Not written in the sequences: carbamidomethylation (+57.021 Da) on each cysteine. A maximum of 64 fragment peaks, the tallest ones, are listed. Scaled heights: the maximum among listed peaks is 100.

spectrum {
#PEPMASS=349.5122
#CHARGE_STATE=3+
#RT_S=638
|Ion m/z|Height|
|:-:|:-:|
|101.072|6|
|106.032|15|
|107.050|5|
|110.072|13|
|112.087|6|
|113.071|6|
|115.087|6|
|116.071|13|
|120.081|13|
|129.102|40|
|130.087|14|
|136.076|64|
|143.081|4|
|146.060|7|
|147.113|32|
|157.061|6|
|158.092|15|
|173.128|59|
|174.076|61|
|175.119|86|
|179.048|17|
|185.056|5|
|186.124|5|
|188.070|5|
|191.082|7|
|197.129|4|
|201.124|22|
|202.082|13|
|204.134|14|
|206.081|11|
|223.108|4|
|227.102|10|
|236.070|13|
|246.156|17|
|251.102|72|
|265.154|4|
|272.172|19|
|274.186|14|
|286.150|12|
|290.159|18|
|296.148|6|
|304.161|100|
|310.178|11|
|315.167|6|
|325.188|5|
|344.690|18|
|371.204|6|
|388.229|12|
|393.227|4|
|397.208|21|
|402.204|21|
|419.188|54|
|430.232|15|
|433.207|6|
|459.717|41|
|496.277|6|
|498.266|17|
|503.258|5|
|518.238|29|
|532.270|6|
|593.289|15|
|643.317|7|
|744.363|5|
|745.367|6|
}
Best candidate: KDDRVEER
P(correct): 99%
PTMs: none
Chemical formula: C41H71N15O17
Protein: Eukaryotic translation initiation factor 3 subunit A (EIF3A, Q14152)
Residues: 1317-1324
Annotated peaks: y2 at 304.161, y1 at 175.119, y7^2 at 459.717, y6^2 at 402.204, y5^2 at 344.690, y1-NH3 at 158.092, y2-H2O at 286.150, b2-NH3 at 227.102, y4 at 532.270, R-NH3 immonium at 112.087, y3 at 433.207, int. DRV at 371.204

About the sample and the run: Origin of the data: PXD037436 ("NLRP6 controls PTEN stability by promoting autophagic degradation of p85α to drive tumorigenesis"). Organism: Homo sapiens. Sample conditions: treatment: Flag-p85α plasmid transfection; extract: anti-Flag immunoprecipitation, SDS-PAGE in-gel digest. Digestion enzyme: trypsin. These are HCD spectra acquired on Q Exactive.